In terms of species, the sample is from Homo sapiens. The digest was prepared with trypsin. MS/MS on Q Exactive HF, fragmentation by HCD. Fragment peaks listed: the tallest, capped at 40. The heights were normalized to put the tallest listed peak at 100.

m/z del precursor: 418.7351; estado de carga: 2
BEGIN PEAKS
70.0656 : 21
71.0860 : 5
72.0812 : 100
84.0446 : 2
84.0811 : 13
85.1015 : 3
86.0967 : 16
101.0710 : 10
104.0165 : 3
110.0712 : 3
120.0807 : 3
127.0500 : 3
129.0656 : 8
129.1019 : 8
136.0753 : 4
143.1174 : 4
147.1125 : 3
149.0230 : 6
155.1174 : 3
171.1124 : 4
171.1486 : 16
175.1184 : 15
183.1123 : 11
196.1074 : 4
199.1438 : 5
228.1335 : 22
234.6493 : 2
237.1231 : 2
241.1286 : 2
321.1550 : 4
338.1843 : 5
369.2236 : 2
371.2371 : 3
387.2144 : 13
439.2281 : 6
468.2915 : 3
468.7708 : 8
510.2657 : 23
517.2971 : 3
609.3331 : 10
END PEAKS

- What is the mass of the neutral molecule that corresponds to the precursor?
  Taking the proton mass 1.00728 off the m/z and then multiplying by 2 gives 835.456 Da.

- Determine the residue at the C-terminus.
  Residue: arginine (R).

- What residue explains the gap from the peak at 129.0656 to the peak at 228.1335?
  The peaks are 99.0679 apart, matching valine (V) with residue mass 99.0684.

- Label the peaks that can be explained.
  - 175.1184: y_1+
- 338.1843: y_2+
- 439.2281: y_3+
- 510.2657: y_4+
- 609.3331: y_5+
- 129.0656: b_2+
- 228.1335: b_3+
- 321.1550: y_2-NH3+
- 101.0710: a_2+
- 143.1174: internal-AV-CO
- 171.1124: internal-AV
- 171.1486: internal-VV-CO
- 199.1438: internal-VV
- 72.0812: imm. V
- 136.0753: imm. Y

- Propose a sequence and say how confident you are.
  * GAVVATYR - 0.99

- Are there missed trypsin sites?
  No site was missed.